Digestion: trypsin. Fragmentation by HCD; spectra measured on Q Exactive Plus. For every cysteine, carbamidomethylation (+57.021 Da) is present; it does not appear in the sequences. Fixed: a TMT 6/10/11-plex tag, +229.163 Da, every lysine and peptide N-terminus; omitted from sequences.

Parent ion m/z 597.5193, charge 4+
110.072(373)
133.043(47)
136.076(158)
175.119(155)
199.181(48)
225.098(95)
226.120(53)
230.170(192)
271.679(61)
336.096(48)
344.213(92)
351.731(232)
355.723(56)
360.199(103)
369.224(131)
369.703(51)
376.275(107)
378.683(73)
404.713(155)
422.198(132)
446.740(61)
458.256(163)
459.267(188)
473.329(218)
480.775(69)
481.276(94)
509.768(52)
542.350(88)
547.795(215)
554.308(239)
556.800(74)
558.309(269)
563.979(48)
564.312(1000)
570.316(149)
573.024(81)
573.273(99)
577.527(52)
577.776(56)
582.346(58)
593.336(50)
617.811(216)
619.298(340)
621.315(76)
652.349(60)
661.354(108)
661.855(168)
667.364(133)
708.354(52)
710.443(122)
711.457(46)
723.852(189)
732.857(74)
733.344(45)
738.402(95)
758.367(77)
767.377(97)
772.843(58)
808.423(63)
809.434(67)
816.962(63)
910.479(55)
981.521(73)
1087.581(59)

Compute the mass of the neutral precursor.
A neutral mass of 2386.048 Da follows from (m/z − 1.00728) × 4.

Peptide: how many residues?
The peptide is 18 residues long.

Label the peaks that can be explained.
{"175.12": "y1 +R", "360.20": "y3 +AN", "459.27": "y4 +V", "619.30": "y5 +C", "378.68": "y6++ +H", "422.20": "y7++ +S", "344.21": "b1 +N", "458.26": "b2 +N", "621.32": "b3 +Y", "708.35": "b4 +S", "509.77": "b7++ +PGR", "772.84": "b11++", "617.81": "b9-H3PO4++", "723.85": "b11-H3PO4++", "573.02": "prec-H3PO4++++", "110.07": "imm H", "133.04": "imm C(cam)", "136.08": "imm Y", "230.17": "intact tag", "573.27": "prec-H3PO4++++ iso1"}

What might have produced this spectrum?
NNYSPGRFS(+79.97)PDSHCVANR (confidence 98%)

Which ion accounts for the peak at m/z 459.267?
The ion observed at m/z 459.267 is y4. It represents the last 4 residues (VANR), charge 1+.

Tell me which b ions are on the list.
b1, b2, b3, b4, b7 and b11.

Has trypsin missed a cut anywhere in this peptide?
After R7; 1 in total.

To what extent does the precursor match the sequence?
The calculated m/z equals 597.5192; accordingly, the error equals +0.2 ppm.